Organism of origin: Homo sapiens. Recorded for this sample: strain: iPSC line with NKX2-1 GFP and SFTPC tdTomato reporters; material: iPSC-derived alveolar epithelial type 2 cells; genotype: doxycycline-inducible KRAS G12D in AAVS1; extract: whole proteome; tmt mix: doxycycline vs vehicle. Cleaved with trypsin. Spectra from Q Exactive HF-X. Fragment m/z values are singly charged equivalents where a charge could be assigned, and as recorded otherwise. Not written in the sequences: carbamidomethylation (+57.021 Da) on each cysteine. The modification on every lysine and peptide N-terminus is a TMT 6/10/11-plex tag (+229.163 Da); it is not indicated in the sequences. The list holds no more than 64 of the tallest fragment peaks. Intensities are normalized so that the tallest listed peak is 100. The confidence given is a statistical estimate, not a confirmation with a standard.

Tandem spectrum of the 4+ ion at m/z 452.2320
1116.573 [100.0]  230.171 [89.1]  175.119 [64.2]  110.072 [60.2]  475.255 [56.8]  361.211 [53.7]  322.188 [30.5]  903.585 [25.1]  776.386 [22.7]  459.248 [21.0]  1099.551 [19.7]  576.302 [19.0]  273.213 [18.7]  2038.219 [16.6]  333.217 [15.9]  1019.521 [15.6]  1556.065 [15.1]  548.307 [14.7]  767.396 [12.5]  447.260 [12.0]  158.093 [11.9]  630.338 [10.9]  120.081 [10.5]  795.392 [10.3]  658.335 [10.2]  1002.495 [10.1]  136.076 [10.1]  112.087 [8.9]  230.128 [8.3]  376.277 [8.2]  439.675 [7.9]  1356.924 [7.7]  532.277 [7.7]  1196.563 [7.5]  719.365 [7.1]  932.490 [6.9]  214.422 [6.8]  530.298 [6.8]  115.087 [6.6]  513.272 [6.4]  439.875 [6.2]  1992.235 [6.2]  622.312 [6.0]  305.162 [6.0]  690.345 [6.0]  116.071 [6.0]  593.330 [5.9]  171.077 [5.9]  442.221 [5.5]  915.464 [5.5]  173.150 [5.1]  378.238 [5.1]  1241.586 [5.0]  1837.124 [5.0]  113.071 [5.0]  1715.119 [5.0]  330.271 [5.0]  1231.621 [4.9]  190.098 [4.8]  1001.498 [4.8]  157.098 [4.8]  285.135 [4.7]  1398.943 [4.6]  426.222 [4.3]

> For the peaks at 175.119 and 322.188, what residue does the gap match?
Gap 147.069: phenylalanine (F), residue mass 147.068.

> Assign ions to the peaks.
y1 (175.119); y2 (322.188); y3 (459.248); y3++ (230.128); y4 (622.312); y5 (719.365); y6 (776.386); y7 (932.490); y8 (1019.521); y9 (1116.573); b1 (361.211); b2 (475.255); b3 (576.302); b4 (690.345); y1-NH3 (158.093); y2-NH3 (305.162); y3-NH3 (442.221); y7-NH3 (915.464); y8-NH3 (1002.495); y9-NH3 (1099.551); a1 (333.217); a2 (447.260); a3 (548.307); internal HF (285.135); internal PSRGPY (658.335); immonium H (110.072); immonium R-NH3 (112.087); immonium F (120.081); immonium Y (136.076); whole tag (230.171)

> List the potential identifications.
{"MNTNPSRGPYHFR": "very high"}

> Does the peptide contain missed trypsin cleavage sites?
1 missed: after R7.

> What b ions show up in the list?
b1, b2, b3 and b4.

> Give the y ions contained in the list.
y1, y2, y3, y4, y5, y6, y7, y8 and y9.